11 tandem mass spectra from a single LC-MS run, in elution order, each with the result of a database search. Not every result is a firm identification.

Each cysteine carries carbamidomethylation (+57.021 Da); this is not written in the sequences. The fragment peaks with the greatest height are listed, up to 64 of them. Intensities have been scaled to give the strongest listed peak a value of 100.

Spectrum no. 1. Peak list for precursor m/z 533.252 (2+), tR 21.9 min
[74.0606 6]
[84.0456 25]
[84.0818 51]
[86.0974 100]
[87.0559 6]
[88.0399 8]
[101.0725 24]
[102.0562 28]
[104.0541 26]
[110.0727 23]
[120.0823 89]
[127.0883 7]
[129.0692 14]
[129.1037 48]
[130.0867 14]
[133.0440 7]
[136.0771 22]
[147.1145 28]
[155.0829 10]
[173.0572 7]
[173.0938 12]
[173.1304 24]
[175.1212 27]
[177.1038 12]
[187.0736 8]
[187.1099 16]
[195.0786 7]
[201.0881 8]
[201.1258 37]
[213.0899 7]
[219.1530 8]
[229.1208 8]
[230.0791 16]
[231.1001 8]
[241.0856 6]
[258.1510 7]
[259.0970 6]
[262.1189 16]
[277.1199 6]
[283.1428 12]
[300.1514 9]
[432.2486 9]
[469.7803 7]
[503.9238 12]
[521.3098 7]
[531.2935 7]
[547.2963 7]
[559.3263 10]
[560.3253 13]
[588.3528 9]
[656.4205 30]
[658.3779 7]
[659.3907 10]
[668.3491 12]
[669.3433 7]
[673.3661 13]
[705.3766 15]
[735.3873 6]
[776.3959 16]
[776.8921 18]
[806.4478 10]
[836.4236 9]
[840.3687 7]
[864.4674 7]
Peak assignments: immonium T (74.06); immonium Q-NH3 (84.05); immonium L/I (86.10); a1 (88.04); immonium Q (101.07); immonium M (104.05); b2 (173.06); y1 (175.12); b3 (230.08); y6 (705.38); y7 (836.42)
ID: DGGMGTMIQR (0.75)

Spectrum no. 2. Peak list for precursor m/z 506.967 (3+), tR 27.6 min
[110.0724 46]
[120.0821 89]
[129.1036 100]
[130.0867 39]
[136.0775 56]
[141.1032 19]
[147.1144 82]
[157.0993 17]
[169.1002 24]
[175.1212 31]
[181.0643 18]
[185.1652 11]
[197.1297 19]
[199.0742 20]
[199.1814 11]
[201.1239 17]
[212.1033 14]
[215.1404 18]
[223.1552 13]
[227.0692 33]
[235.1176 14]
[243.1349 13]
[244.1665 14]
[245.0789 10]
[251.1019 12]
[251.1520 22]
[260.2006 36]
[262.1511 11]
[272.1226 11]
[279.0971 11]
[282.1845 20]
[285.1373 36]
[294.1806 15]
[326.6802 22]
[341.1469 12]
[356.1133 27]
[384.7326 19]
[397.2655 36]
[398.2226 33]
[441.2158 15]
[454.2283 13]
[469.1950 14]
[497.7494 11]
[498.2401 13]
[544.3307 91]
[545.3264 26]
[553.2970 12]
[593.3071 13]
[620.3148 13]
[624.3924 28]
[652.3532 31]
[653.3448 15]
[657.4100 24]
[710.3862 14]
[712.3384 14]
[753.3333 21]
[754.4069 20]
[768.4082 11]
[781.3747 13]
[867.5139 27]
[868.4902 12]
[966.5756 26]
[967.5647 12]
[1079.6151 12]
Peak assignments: immonium H (110.07); a2 (129.10); y1-NH3 (130.09); y1 (147.11); b2 (157.10); b3 (272.12); internal PAL (282.18); internal GDPA (341.15); b6 (553.30); y6 (754.41); y7 (867.51); y8 (966.58)
ID: VGDPALVLNDIHKK (0.60)

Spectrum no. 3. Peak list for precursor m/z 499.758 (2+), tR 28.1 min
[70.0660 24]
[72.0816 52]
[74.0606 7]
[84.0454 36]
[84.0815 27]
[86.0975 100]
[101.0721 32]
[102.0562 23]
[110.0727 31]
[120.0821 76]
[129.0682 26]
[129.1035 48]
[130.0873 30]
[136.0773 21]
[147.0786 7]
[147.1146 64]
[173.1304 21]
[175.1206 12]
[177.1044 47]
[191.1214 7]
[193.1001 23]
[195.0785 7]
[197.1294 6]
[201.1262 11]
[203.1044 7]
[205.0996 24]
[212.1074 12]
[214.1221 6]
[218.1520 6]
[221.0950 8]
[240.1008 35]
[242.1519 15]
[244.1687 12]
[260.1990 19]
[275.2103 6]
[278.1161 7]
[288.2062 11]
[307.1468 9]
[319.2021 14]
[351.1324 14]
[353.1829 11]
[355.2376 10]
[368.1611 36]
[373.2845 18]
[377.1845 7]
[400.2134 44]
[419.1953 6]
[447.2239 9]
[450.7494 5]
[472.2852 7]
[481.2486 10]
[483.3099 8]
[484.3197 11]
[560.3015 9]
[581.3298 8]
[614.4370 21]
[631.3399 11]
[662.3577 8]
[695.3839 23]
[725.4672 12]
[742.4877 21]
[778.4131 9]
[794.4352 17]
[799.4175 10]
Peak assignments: immonium E-H2O (84.05); immonium K-NH3 (84.08); immonium L/I (86.10); immonium E (102.06); immonium F (120.08); y1-H2O (129.10); y1-NH3 (130.09); immonium Y (136.08); y1 (147.11); a2 (193.10); b2 (221.10); internal ALG (242.15); b3 (368.16); y4 (447.22); y5 (560.30); y6 (631.34); y7 (778.41)
ID: GYFALGNEK (0.98)
Calculated mass: 997.4869 Da | Source protein: U3 small nucleolar RNA-associated protein 18 homolog (UTP18, Q9Y5J1) | Specificity: one end was not made by the enzyme | Residues the ladder does not order: G1-Y2, G6-E8

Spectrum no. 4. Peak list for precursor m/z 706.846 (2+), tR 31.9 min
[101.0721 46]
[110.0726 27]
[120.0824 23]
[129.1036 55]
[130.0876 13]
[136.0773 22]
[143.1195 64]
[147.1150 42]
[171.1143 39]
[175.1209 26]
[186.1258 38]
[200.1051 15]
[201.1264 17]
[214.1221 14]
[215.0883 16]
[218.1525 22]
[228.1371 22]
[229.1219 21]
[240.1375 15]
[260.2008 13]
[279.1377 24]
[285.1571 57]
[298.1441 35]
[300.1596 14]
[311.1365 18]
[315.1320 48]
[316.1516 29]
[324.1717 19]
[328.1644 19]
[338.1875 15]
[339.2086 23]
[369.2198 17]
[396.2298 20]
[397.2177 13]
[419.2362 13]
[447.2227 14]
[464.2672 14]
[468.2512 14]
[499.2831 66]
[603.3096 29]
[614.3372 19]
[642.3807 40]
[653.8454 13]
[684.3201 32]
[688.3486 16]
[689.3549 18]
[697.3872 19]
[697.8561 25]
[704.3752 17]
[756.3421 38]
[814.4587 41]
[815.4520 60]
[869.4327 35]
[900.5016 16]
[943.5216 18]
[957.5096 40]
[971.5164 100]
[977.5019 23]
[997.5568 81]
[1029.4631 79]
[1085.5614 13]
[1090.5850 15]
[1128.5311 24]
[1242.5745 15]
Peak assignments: immonium Q (101.07); y1-H2O (129.10); y1-NH3 (130.09); immonium Y (136.08); a2 (143.12); y1 (147.12); b2 (171.11); y2-NH3 (201.13); y2 (218.15); b3 (285.16); y4 (468.25); y6 (756.34); y7 (869.43); y8 (1029.46); y9 (1128.53); y10 (1242.57)
ID: GINVCLCQSYAK (0.99)
Calculated mass: 1411.6588 Da | Source protein: Aspartate aminotransferase, mitochondrial (GOT2, P00505) | Specificity: one end was not made by the enzyme | Residues the ladder does not order: G1-I2, C7-Q8, S9-Y10

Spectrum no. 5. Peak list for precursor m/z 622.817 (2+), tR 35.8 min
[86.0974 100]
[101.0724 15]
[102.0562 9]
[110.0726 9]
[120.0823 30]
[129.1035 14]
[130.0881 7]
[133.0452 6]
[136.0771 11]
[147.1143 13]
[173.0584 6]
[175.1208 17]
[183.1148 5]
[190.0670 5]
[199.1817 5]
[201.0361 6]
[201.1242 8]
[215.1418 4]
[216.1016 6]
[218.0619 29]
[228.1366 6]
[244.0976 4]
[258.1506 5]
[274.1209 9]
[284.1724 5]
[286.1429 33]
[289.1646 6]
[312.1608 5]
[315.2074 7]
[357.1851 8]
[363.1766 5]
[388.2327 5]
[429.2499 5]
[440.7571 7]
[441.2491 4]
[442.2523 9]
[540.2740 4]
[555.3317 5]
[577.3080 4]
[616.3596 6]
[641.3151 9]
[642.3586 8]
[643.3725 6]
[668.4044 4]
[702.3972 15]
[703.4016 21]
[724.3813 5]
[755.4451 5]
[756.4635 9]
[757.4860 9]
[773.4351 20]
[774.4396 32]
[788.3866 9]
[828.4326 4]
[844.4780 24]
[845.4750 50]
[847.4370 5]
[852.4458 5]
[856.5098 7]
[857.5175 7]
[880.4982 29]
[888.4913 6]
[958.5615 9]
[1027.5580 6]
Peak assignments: immonium L/I (86.10); immonium H (110.07); immonium F (120.08); y1-H2O (129.10); y1-NH3 (130.09); immonium C(cam) (133.05); y1 (147.11); a2 (190.07); b2 (218.06); y2 (284.17); y8++ (440.76); y5 (555.33); y8 (880.50); y9 (1027.56)
ID: GCFPDIIGTHK (0.99)
Calculated mass: 1243.6019 Da | Source protein: Sorting nexin-9 (SNX9, Q9Y5X1) | Specificity: one end was not made by the enzyme | Residues the ladder does not order: G1-C2, P4-I6, I7-T9

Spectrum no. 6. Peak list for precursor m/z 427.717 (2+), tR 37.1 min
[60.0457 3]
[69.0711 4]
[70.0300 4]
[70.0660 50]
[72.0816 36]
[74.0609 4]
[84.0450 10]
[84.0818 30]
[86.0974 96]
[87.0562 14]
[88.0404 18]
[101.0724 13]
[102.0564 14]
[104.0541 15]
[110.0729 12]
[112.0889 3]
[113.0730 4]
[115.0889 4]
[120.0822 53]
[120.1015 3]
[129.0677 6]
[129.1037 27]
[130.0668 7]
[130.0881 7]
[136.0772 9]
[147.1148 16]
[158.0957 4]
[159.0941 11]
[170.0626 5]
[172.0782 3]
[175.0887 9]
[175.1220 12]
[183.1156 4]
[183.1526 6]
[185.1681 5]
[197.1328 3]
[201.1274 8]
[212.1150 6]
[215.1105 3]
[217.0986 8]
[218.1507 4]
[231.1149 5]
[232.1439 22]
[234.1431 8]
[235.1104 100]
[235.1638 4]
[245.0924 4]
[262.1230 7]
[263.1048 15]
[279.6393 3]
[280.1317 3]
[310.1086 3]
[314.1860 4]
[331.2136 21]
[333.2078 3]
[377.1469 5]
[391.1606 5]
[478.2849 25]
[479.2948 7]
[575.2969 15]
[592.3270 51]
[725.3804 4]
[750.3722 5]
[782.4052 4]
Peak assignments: immonium V (72.08); immonium N (87.06); a1 (88.04); immonium R-NH3 (112.09); immonium F (120.08); y1-NH3 (158.10); y1 (175.12); y2 (232.14); a2 (235.11); b2-H2O (245.09); internal FN (262.12); b2 (263.10); y3-NH3 (314.19); y3 (331.21); b3 (377.15); y4 (478.28); y5-NH3 (575.30); y5 (592.33)
ID: DFNFVGR (0.98)
Calculated mass: 853.4083 Da | Source protein: KH domain-containing RNA-binding protein QKI (QKI, Q96PU8) | Specificity: one end was not made by the enzyme | Residues the ladder does not order: D1-F2

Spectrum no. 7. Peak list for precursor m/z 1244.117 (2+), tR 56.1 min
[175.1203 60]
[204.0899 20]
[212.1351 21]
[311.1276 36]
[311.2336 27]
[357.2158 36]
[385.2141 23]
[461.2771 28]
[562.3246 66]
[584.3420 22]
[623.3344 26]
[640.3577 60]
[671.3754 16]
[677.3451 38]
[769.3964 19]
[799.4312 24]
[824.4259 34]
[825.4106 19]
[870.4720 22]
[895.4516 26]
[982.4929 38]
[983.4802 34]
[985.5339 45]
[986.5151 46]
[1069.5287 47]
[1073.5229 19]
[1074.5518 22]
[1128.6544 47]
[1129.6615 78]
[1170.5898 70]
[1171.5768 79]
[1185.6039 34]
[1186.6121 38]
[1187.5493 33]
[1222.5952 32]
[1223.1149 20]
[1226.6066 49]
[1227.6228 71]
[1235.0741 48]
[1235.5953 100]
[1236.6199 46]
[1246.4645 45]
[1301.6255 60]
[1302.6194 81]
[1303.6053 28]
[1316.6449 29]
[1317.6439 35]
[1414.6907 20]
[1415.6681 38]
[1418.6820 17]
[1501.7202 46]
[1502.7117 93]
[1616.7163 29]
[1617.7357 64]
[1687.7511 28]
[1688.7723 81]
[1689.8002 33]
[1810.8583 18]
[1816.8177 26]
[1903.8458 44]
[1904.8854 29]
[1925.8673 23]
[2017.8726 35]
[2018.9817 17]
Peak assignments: no ion series assigned
ID: unidentified

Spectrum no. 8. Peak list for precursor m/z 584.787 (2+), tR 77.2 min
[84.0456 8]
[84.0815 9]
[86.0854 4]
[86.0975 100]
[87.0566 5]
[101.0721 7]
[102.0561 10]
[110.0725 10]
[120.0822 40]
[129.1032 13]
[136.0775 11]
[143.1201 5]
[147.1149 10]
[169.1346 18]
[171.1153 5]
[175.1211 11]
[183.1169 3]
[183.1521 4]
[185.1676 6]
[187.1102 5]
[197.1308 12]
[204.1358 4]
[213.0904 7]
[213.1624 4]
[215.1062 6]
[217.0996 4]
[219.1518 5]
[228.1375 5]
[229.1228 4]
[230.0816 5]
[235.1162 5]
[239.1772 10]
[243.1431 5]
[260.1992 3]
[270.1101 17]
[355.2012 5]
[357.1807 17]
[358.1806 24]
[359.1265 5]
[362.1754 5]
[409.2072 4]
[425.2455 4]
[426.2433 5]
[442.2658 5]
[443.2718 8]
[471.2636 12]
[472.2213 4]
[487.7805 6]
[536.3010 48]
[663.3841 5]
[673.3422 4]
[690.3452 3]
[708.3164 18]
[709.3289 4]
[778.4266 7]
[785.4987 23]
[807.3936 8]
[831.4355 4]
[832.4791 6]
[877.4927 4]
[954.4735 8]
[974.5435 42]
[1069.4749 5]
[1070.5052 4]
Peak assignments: immonium E-H2O (84.05); immonium L/I (86.10); immonium E (102.06); immonium F (120.08); y1 (175.12); a2 (187.11); b2 (215.11); b3 (362.18); y5 (708.32); y6 (807.39); y7 (954.47); y8 (1069.47)
ID: VDFVECLMR (0.60)

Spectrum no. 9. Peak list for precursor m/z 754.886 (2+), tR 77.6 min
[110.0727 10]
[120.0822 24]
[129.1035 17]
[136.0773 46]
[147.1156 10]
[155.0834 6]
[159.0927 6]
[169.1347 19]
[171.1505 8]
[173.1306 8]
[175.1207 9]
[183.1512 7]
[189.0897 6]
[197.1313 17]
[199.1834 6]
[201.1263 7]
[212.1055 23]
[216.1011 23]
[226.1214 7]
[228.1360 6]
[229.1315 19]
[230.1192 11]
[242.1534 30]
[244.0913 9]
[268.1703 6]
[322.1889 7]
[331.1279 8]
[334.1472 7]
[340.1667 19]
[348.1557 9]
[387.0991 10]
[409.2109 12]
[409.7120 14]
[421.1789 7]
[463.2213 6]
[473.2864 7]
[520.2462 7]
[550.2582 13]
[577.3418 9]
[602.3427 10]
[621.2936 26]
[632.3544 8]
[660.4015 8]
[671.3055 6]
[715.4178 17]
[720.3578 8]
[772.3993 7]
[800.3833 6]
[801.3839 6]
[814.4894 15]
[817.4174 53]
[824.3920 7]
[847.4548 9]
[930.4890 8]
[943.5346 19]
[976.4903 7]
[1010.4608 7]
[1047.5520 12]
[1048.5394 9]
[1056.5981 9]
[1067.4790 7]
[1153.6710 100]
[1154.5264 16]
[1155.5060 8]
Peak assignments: immonium F (120.08); y1-H2O (129.10); y1 (147.12); b3 (242.15); y7 (824.39); y9 (1067.48); y10 (1154.53)
ID: GALLSDQGFDLMNK (0.75)

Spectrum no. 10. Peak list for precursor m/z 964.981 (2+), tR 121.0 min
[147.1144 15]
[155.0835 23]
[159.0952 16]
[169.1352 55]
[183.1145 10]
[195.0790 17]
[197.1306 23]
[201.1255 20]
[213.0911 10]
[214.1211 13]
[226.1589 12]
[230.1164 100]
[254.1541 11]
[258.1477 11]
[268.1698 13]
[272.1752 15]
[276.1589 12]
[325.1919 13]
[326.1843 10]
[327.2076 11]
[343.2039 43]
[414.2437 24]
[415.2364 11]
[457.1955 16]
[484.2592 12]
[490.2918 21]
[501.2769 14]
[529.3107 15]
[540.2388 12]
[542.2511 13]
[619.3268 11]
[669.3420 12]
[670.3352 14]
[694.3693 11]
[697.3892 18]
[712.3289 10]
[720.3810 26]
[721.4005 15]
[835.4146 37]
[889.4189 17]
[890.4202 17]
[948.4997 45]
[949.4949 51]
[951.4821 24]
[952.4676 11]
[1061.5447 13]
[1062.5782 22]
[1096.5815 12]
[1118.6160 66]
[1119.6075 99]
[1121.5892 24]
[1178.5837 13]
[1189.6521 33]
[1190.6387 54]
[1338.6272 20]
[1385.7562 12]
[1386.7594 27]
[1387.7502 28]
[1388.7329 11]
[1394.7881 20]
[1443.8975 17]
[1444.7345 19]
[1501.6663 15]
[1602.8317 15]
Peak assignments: y1 (147.11); immonium W (159.10); b3 (214.12); b4 (327.21); y8 (951.48); y10 (1178.58); y11 (1338.63); y12 (1501.67)
ID: GGVLTYCNLTSWGELMK (0.65)

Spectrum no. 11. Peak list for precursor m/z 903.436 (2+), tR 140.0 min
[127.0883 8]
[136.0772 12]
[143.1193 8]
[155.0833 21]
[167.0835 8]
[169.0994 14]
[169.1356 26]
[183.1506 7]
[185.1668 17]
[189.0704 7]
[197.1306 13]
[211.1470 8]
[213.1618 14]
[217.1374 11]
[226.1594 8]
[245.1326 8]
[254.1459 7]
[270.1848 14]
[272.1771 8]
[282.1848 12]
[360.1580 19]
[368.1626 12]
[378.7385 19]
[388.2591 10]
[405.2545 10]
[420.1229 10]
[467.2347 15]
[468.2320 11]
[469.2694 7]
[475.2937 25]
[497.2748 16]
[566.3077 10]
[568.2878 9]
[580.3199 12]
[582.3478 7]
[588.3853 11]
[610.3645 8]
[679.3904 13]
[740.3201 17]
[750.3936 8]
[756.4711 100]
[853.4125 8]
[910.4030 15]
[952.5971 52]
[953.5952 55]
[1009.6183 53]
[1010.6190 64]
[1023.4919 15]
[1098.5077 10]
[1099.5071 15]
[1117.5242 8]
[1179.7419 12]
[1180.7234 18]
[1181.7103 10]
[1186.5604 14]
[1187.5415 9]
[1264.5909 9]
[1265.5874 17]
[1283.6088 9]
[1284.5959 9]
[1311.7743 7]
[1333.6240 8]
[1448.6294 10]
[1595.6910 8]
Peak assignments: immonium Y (136.08); a2 (183.15); b2 (211.15); y2 (272.18); y7 (910.40); y8 (1023.49); y9 (1186.56); y10 (1333.62); y11 (1448.63); y12 (1595.69)
ID: IPFDFYLCEMAFPR (0.90)
Calculated mass: 1804.8317 Da | Source protein: Interleukin enhancer-binding factor 2 (ILF2, Q12905) | Specificity: one end was not made by the enzyme | Residues the ladder does not order: I1-P2, C8-F12, P13-R14

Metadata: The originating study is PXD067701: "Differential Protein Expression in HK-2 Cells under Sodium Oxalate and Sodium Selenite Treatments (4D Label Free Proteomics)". Material from Homo sapiens was analysed. The sample was digested using trypsin. MS/MS on Q Exactive, fragmentation by HCD.